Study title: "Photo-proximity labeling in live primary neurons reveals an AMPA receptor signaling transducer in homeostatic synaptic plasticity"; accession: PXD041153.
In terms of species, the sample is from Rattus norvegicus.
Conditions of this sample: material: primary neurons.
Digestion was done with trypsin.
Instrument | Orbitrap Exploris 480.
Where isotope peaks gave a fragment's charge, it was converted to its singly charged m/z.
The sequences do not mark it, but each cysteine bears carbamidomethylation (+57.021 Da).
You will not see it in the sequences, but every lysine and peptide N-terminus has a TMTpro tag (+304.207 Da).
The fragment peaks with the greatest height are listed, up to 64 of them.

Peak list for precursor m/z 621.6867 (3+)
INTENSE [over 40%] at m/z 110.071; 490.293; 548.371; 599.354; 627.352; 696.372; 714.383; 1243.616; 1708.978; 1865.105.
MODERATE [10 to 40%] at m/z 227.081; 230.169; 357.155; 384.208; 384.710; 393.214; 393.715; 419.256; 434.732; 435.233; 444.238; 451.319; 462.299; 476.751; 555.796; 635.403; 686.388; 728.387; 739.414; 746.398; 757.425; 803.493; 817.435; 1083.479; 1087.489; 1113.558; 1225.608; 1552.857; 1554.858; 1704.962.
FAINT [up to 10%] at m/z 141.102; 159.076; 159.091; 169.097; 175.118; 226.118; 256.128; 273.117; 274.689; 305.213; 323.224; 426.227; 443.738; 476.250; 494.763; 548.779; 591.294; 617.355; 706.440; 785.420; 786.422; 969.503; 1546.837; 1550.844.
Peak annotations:
ion	m/z
y1+ +K	451.32
y2+ +P	548.37
y2++	274.69
y3+ +S	635.40
y4+ +A	706.44
y5+ +P	803.49
b1+ +N	419.26
b3+ +PT	617.36
b4+ +E	746.40
b5+ +A	817.44
y12-NH3++	714.38
b4-H2O+	728.39
internal PAS	256.13
cleaved tag	305.21
What it could be:
1. NPTEAATAPASPK | 99%
Molecular formula: C69[13C]14H137N17[15N]4O26
Monoisotopic mass: 1862.0395 Da
Explained intensity: 25%
Organism: Rattus norvegicus
Observed mass: 1862.038 Da